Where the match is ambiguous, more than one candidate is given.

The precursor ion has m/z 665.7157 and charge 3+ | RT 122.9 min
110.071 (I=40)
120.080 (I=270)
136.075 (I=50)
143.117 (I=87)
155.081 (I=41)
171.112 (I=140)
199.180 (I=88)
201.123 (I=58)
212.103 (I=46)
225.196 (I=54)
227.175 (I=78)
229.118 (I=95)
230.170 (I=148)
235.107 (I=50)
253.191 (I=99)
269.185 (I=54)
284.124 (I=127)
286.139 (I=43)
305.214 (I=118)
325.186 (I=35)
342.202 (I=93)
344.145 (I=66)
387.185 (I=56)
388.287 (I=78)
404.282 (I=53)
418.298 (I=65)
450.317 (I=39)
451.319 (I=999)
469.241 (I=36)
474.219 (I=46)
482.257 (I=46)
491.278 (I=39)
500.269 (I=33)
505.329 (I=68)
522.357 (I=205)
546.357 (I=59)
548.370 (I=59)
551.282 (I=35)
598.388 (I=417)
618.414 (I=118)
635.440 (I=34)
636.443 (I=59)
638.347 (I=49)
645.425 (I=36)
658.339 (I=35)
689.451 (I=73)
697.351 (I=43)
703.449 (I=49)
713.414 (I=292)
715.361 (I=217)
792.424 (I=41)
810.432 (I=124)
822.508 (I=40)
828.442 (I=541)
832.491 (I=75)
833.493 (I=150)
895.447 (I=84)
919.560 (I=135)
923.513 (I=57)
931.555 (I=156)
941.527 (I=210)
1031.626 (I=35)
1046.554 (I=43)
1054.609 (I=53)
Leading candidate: VAASTGIDLLLLDDFK(tmtpro)
Probability: 0.99
Close rivals: none
PTMs: a TMTpro tag on K16
Precursor error: -0.4 ppm
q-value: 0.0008
Protein's organism: Mus musculus
Neutral mass: 1994.125 Da
Peaks accounted for: 451.319 y1, 828.442 b9, 598.388 y2, 713.414 y3, 120.080 imm F, 715.361 b8, 941.527 b10, 171.112 b2, 810.432 b9-H2O, 305.214 cleaved tag, 229.118 internal-ID, 342.202 internal-IDL, 199.180 internal-LL-CO, 143.117 a2, 227.175 internal-LL, 344.145 internal-LDD, 201.123 internal-ID-CO, 923.513 b10-H2O, 387.185 internal-TGID, 1054.609 b11, 697.351 b8-H2O, 286.139 internal-GID, 469.241 b6-H2O

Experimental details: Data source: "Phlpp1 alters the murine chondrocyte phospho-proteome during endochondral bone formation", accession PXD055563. Sample species: Mus musculus. Sample conditions: material: chondrocytes; extract: total protein (unenriched); fraction: 03. Protease for the digest: trypsin. Acquired on Orbitrap Fusion Lumos.